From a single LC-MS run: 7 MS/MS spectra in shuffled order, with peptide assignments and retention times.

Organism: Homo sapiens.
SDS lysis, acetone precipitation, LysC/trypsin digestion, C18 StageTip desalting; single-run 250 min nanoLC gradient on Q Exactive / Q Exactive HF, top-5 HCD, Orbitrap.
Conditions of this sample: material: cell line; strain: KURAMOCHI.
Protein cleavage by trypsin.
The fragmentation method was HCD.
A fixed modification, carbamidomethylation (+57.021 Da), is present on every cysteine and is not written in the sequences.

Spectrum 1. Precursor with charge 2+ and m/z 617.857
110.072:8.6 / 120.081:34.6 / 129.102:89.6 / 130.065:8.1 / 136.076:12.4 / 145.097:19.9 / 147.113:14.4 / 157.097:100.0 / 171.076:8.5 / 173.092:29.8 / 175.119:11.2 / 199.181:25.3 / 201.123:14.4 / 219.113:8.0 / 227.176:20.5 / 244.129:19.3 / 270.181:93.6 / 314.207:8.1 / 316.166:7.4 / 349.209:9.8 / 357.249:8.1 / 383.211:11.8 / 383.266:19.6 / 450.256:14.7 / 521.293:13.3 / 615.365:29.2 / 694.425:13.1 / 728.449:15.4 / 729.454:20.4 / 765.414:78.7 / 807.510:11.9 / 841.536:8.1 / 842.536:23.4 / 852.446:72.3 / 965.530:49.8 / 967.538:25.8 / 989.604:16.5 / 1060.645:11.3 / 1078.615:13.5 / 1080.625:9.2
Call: (carb)-IILSPFATTTK, 0.99
Fragment annotation:
- immonium F, 120.081
- a1, 129.102
- AT-CO internal, 145.097
- y1, 147.113
- b1, 157.097
- AT internal, 173.092
- IL-CO internal, 199.181
- LS internal, 201.123
- FA internal, 219.113
- IL internal, 227.176
- b2, 270.181
- ILS internal, 314.207
- PFA internal, 316.166
- y3, 349.209
- y7^2, 383.211
- b3, 383.266
- y4, 450.256
- y5, 521.293
- y7, 765.414
- y8, 852.446
- y9, 965.530
- y10, 1078.615
tR = 234.6 min

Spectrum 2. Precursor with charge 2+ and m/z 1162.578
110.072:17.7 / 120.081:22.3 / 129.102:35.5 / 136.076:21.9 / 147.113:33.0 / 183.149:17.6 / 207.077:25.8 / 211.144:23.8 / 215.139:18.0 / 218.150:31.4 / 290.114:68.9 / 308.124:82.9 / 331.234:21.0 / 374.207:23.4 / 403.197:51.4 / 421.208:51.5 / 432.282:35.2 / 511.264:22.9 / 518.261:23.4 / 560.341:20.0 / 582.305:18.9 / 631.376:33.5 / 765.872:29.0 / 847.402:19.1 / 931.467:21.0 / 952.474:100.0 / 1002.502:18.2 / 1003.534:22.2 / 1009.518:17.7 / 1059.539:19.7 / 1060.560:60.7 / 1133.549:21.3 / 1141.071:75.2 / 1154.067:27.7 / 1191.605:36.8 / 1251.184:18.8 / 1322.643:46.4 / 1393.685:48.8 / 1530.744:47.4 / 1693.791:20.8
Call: (carb)-YTLPLYHAMMGGSEVAQTLAK, 0.99
Fragment annotation:
- immonium H, 110.072
- y1-H2O, 129.102
- immonium Y, 136.076
- y1, 147.113
- LP-CO internal, 183.149
- b1, 207.077
- LP internal, 211.144
- TL internal, 215.139
- y2, 218.150
- b2-H2O, 290.114
- b2, 308.124
- y3, 331.234
- PLY internal, 374.207
- b3-H2O, 403.197
- b3, 421.208
- y4, 432.282
- PLYH internal, 511.264
- b4, 518.261
- y5, 560.341
- PLYHA internal, 582.305
- y6, 631.376
- y15^2, 765.872
- b7, 931.467
- y18^2, 952.474
- b8, 1002.502
- y10, 1003.534
- y20^2, 1059.539
- y11, 1060.560
- b9, 1133.549
- precursor-NH3^2, 1154.067
- y12, 1191.605
- y13, 1322.643
- y14, 1393.685
- y15, 1530.744
tR = 242.4 min

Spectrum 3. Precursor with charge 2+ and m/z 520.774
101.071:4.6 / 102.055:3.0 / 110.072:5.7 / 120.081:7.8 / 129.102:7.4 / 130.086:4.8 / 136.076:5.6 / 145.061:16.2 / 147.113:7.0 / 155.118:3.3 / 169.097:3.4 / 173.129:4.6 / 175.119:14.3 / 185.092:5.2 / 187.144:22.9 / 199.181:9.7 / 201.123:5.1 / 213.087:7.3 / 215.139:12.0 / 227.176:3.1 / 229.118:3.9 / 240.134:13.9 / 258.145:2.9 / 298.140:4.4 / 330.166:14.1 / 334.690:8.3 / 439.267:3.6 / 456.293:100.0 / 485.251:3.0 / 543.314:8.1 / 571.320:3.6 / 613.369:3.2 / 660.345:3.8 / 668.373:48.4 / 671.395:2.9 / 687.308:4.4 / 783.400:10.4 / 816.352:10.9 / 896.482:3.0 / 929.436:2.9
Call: (carb)-TLDPDPAIR, 0.99
Fragment annotation:
- b1, 145.061
- PA internal, 169.097
- y1, 175.119
- DP-CO internal, 185.092
- LD-CO internal, 201.123
- DP internal, 213.087
- LD internal, 229.118
- b2-H2O, 240.134
- b2, 258.145
- y6^2, 334.690
- y4-NH3, 439.267
- y4, 456.293
- y5, 571.320
- y6, 668.373
- y7, 783.400
- y8, 896.482
tR = 127.4 min

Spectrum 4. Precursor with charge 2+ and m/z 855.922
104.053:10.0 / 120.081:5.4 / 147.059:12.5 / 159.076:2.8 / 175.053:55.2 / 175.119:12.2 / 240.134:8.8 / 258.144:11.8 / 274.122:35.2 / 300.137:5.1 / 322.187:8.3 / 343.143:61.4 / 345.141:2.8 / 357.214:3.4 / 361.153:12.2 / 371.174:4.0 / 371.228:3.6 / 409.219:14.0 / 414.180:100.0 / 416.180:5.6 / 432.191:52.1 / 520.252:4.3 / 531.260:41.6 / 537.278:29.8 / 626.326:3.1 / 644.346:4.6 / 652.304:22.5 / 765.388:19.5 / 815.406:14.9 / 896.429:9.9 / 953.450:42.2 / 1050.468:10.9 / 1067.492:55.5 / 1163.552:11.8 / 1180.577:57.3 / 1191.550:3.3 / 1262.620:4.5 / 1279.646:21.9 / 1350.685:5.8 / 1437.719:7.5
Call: (carb)-MVSAVLNGMLDQSFR, 0.99
Fragment annotation:
- immonium M, 104.053
- immonium F, 120.081
- a1, 147.059
- SA internal, 159.076
- b1, 175.053
- y1, 175.119
- VSA-H2O internal, 240.134
- VSA internal, 258.144
- b2, 274.122
- y2, 322.187
- b3-H2O, 343.143
- VSAV internal, 357.214
- b3, 361.153
- SAVL internal, 371.228
- y3, 409.219
- b4-H2O, 414.180
- b4, 432.191
- y4-NH3, 520.252
- b5, 531.260
- y4, 537.278
- b6, 644.346
- y5, 652.304
- y6, 765.388
- b8, 815.406
- y7, 896.429
- y8, 953.450
- y9-NH3, 1050.468
- y9, 1067.492
- y10-NH3, 1163.552
- y10, 1180.577
- y11-NH3, 1262.620
- y11, 1279.646
- y12, 1350.685
- y13, 1437.719
tR = 253.3 min

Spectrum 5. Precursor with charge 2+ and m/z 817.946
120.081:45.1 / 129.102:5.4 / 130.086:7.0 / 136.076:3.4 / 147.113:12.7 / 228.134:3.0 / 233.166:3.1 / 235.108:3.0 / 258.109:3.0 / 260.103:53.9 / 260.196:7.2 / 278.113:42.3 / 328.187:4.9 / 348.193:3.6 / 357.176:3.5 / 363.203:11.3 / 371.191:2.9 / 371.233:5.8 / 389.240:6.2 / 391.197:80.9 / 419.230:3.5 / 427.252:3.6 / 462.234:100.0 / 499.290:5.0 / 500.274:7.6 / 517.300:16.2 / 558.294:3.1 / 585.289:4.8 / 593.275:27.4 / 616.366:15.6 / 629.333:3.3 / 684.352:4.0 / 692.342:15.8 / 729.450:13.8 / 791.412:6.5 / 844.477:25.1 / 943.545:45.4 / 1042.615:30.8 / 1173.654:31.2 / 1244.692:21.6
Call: (carb)-SFLAMVVDIVQELK, 0.99
Fragment annotation:
- immonium F, 120.081
- y1-H2O, 129.102
- y1-NH3, 130.086
- y1, 147.113
- VQ internal, 228.134
- QE internal, 258.109
- b2-H2O, 260.103
- y2, 260.196
- b2, 278.113
- VDI internal, 328.187
- VQE internal, 357.176
- a3, 363.203
- QEL internal, 371.191
- y3-H2O, 371.233
- y3, 389.240
- b3, 391.197
- VVDI internal, 427.252
- b4, 462.234
- y4-H2O, 499.290
- y4-NH3, 500.274
- y4, 517.300
- b5, 593.275
- y5, 616.366
- b6, 692.342
- y6, 729.450
- b7, 791.412
- y7, 844.477
- y8, 943.545
- y9, 1042.615
- y10, 1173.654
- y11, 1244.692
tR = 261.9 min

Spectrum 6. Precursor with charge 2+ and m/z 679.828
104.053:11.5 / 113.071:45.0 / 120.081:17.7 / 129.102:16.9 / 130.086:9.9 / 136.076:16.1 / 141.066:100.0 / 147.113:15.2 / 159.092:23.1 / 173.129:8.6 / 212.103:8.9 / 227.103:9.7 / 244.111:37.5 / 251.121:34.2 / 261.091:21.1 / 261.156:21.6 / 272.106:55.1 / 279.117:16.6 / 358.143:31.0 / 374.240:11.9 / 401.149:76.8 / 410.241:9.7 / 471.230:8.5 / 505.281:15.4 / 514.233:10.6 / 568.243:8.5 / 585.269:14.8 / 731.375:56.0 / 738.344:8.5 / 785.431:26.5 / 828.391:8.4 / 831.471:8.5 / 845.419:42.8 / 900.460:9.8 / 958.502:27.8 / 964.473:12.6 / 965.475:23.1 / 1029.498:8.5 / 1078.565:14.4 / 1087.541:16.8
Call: (carb)-PMEINPEMLNK, 0.99
Fragment annotation:
- immonium M, 104.053
- a1, 113.071
- y1-H2O, 129.102
- y1-NH3, 130.086
- b1, 141.066
- y1, 147.113
- NP internal, 212.103
- PE internal, 227.103
- a2, 244.111
- ME internal, 261.091
- y2, 261.156
- b2, 272.106
- PEM internal, 358.143
- y3, 374.240
- b3, 401.149
- PEML internal, 471.230
- y4, 505.281
- b4, 514.233
- PEMLN internal, 585.269
- y6, 731.375
- y7-NH3, 828.391
- y7, 845.419
- y8, 958.502
- y9, 1087.541
tR = 201.1 min

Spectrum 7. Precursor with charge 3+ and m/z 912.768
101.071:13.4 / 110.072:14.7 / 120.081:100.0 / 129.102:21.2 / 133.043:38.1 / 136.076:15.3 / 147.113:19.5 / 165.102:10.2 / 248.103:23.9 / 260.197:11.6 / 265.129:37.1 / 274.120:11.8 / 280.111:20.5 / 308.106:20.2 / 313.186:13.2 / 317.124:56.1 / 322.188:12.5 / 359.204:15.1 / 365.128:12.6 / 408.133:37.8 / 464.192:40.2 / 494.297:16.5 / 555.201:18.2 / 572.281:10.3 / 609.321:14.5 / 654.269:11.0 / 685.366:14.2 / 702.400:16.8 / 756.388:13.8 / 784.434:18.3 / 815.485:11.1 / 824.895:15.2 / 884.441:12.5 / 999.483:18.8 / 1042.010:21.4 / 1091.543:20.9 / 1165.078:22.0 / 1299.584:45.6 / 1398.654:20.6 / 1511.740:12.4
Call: (carb)-GFCFVSYLAHLVGDQDQFDSFLK, 0.99
Fragment annotation:
- immonium Q, 101.071
- immonium H, 110.072
- immonium F, 120.081
- y1-H2O, 129.102
- immonium C(cam), 133.043
- immonium Y, 136.076
- y1, 147.113
- b2, 248.103
- y2, 260.197
- FC-CO internal, 280.111
- FC internal, 308.106
- LAH internal, 322.188
- b3, 408.133
- y4, 494.297
- b4, 555.201
- y5, 609.321
- b5, 654.269
- y6, 756.388
- y14^2, 824.895
- y7, 884.441
- y8, 999.483
- y18^2, 1042.010
- y19^2, 1091.543
- y20^2, 1165.078
- y11, 1299.584
- y12, 1398.654
- y13, 1511.740
tR = 256.4 min